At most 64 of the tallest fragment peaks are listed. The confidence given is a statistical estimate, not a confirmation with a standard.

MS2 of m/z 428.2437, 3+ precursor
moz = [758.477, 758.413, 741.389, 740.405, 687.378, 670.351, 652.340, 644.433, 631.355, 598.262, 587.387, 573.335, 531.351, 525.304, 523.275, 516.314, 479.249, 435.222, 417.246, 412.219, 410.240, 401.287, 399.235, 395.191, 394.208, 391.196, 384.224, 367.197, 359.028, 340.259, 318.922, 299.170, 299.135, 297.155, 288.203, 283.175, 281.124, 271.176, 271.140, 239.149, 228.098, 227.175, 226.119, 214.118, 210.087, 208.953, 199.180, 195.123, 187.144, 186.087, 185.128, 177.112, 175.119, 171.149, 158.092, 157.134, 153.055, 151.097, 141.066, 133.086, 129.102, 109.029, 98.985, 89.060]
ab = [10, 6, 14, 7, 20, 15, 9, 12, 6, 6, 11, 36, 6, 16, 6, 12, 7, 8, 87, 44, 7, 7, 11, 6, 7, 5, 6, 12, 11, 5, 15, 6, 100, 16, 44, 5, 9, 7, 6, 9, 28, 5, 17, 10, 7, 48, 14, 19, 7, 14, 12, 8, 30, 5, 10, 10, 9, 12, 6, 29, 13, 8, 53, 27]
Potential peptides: {"(ac)-ANALLANGVELR": 0.99}
Modifications: acetylation on the N-terminus | Monoisotopic mass: 1281.7041 Da | Matched intensity: 57% | Protein's organism: Homo sapiens | Precursor neutral mass: 1281.709 Da | Order not shown by the fragments: A1-N2
Fragment assignments: b3 (299.135), y3 (417.246), b4 (412.219), y2 (288.203), y5 (573.335), y1 (175.119), b2 (228.098), y6 (687.378), b5 (525.304), y6-NH3 (670.351), y7-NH3 (741.389), int(NA) (186.087), int(LL-CO) (199.180), y4 (516.314), int(AL) (185.128), y3-H2O (399.235), int(AL-CO) (157.134), y1-NH3 (158.092), b3-H2O (281.124), b2-H2O (210.087), y2-NH3 (271.176), y7-H2O (740.405), b4-H2O (394.208), b4-NH3 (395.191), a4 (384.224), y7 (758.413), int(NAL) (299.170), a3 (271.140), int(LL) (227.175)

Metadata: This sample is of Homo sapiens origin. The sample: strain: A549; material: cells; treatment: TNF-alpha; extract: FLAG-TNF receptor complex pull-down, in-gel digestion; method: SILAC labelling; fraction: 1. The sample was digested using trypsin. Frag. method: HCD.